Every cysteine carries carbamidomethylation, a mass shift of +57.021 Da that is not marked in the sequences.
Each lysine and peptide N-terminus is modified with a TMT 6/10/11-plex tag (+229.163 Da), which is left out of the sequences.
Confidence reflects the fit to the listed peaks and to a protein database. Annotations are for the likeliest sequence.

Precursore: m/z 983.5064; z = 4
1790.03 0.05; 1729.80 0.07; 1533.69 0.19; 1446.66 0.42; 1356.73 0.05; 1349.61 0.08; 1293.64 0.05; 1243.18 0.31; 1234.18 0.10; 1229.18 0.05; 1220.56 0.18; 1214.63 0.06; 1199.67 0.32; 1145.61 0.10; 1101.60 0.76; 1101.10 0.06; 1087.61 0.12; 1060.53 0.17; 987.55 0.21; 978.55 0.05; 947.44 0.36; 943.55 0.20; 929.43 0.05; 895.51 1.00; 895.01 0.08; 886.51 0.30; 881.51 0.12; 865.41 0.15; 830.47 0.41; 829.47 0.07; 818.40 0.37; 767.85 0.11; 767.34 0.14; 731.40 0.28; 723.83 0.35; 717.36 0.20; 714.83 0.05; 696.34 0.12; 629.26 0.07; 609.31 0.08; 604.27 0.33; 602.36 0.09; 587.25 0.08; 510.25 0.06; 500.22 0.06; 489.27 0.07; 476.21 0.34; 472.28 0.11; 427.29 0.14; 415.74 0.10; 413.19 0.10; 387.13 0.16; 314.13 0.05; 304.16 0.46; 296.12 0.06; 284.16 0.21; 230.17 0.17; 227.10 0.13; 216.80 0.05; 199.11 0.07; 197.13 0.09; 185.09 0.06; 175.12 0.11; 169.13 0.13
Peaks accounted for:
175.12  y1 +R
304.16  y2 +E
476.21  y4 +GD
604.27  y5 +Q
717.36  y6 +L
818.40  y7 +T
947.44  y8 +E
1060.53  y9 +L
1220.56  y10 +C
1349.61  y11 +E
1446.66  y12 +P
723.83  y12^2
1533.69  y13 +S
1729.80  y15 +PV
865.41  y15^2
1293.64  y21^2
489.27  b2 +CV
602.36  b3 +L
731.40  b4 +E
830.47  b5 +V
943.55  b6 +I
1145.61  b8 +SD
1790.03  b12
895.51  b12^2
987.55  b14^2 +PS
1101.60  b16^2 +PM
1199.67  b18^2 +PV
1243.18  b19^2 +S
587.25  y5-NH3
929.43  y8-H2O
714.83  y12-H2O^2
1214.63  b9-H2O
886.51  b12-H2O^2
978.55  b14-H2O^2
1234.18  b19-H2O^2
169.13  internal PV-CO
185.09  internal PS
197.13  internal PV
199.11  internal PE-CO
227.10  internal PE
284.16  internal PVS
296.12  internal SPE-H2O
314.13  internal SPE
387.13  internal PEC
413.19  internal PSPM
500.22  internal PECL
609.31  internal PSPMPV
629.26  internal PECLE
230.17  whole tag
Best hit: CVLEVISDSLSKPSPMPVSPECLETLQGDER 0.99
PTMs: only the fixed ones
Calculated monoisotopic mass: 3929.9830 Da
Precursor mass error: +3.4 ppm
Intensity explained: 88%
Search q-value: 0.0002
Neutral mass: 3929.996 Da
Order not fixed by the main ion series: C1-V2, S7-D8, S9-L10, S11-K12, P13-S14, P15-M16, P17-V18, G28-D29

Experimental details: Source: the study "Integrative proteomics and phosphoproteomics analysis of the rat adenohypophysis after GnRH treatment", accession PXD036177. The analysed material came from Rattus norvegicus. The sample: material: adenohypophysis; multiplexed conditions: negative control and GnRH (gonadorelin) treated. The digestion used trypsin. The instrument in this experiment was Q Exactive HF; ions were fragmented by HCD.